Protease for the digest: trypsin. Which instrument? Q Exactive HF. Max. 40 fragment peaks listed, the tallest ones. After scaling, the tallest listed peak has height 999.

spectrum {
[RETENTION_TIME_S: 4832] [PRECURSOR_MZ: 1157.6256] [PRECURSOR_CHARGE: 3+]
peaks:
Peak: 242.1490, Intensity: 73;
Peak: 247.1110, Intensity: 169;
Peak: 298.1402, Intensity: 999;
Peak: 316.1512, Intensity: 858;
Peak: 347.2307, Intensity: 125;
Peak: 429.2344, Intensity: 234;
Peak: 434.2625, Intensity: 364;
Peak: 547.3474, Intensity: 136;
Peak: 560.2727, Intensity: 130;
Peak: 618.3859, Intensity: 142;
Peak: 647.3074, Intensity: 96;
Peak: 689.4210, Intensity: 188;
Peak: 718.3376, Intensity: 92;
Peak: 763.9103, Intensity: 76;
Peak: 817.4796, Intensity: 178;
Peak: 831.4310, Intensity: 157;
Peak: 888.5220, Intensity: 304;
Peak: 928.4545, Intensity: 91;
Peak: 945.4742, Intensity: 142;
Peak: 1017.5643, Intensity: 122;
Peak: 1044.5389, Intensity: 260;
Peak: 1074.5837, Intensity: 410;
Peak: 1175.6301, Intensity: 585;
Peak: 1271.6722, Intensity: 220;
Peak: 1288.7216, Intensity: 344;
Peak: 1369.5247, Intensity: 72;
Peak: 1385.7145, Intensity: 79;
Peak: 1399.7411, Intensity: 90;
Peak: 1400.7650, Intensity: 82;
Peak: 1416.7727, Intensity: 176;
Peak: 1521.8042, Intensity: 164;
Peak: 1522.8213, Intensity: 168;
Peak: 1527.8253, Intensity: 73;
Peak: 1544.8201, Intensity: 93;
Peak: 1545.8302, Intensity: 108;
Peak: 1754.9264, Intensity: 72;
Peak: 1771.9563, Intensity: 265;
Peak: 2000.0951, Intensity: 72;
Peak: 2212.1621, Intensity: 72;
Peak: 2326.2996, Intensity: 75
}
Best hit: DSIIPN(deam)SLFSALNVNIGGLQQLTGEAQAALSSIK (prob. 30%); else DSIIPNSLFSALNVN(deam)IGGLQQLTGEAQAALSSIK (prob. 25%); else DSIIPNSLFSALN(deam)VNIGGLQQLTGEAQAALSSIK (prob. 25%); else DSIIPNSLFSALNVNIGGLQQLTGEAQAALSSIK at M+1 (prob. 15%)
From protein: Vitellogenin B (A0A4Y5R7W2)
Residues: 341-374
Fragment ions for the leading candidate:
- 298.1402: b3-18
- 316.1512: b3
- 1175.6301: y12
- 1074.5837: y11
- 434.2625: y4
- 1288.7216: y13
- 888.5220: y9
- 1771.9563: y18
- 429.2344: b4
- 1271.6722: y13-17
- 689.4210: y7
- 817.4796: y8
- 1416.7727: y14
- 1521.8042: y30^2+
- 618.3859: y6
- 547.3474: y5
- 560.2727: internal-PN(deam)SLF
- 347.2307: y3
- 1017.5643: y10
- 1545.8302: y15 13C
- 647.3074: internal-PN(deam)SLFS
- 1544.8201: y15
- 1399.7411: y14-17
- 763.9103: y15-18^2+
- 242.1490: internal-LQ
- 1527.8253: y15-17
- 1754.9264: y18-17